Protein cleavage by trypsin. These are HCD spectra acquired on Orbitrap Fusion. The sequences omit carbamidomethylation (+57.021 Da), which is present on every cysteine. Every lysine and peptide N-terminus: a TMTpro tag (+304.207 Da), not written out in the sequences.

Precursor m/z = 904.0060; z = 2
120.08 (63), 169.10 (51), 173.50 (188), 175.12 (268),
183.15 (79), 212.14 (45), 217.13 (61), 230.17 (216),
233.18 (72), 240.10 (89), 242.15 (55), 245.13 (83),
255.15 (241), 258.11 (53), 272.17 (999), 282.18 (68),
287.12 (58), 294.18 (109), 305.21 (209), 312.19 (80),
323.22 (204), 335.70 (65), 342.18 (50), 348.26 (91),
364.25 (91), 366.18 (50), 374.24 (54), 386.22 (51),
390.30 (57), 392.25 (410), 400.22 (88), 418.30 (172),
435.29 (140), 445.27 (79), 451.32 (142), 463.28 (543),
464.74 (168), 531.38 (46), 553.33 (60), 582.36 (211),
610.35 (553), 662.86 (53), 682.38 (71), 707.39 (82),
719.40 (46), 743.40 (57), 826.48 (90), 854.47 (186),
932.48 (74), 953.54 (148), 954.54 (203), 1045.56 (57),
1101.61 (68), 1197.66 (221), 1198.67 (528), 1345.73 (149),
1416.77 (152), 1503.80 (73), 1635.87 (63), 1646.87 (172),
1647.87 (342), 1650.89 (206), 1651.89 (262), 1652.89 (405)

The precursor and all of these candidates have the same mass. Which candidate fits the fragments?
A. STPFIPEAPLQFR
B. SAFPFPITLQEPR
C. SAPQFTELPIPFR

The answer is B.

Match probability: 99%
Fragment ions:
272.17  y2
610.35  b3
463.28  b2
392.25  b1
175.12  y1
255.15  y2-NH3
1197.66  y10
582.36  a3
305.21  tag ion
854.47  b5
953.54  y8
435.29  a2
294.18  internal-PIT-H2O
364.25  a1
826.48  a5
240.10  internal-QE-H2O
245.13  internal-FP
312.19  internal-PIT
445.27  b2-H2O
682.38  internal-PITLQE
120.08  imm. F
217.13  internal-FP-CO
553.33  internal-PITLQ
743.40  y6
242.15  internal-LQ
258.11  internal-QE
342.18  internal-PFP